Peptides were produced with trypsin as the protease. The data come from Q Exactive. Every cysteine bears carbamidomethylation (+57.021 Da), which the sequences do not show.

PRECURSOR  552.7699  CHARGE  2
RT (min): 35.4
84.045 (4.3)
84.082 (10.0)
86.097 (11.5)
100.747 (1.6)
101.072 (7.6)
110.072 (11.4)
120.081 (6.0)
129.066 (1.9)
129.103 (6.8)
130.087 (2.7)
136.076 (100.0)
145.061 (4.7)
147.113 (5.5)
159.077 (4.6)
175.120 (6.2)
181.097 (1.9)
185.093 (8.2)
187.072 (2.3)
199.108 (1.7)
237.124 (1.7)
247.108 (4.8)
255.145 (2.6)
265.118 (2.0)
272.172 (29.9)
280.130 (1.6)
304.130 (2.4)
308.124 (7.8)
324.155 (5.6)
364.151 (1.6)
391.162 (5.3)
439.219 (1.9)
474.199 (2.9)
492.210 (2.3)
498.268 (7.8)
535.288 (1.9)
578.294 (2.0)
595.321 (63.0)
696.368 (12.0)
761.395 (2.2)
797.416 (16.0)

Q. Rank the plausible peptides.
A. SGYTTPPEPR
P(correct): 99%

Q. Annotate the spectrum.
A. 175.12 y1, 272.17 y2, 498.27 y4, 595.32 y5, 696.37 y6, 797.42 y7, 145.06 b2, 308.12 b3, 255.15 y2-NH3, 578.29 y5-NH3, 391.16 b4-H2O, 492.21 b5-H2O, 280.13 a3, 181.10 TP-H2O internal, 199.11 TP internal, 237.12 YT-CO internal, 247.11 YT-H2O internal, 265.12 YT internal, 324.16 PPE internal, 84.05 immonium E-H2O, 136.08 immonium Y

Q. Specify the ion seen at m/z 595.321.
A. m/z 595.321 is identified as y5, representing the last 5 residues (PPEPR), charge 1+.

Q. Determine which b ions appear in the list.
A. b2 and b3.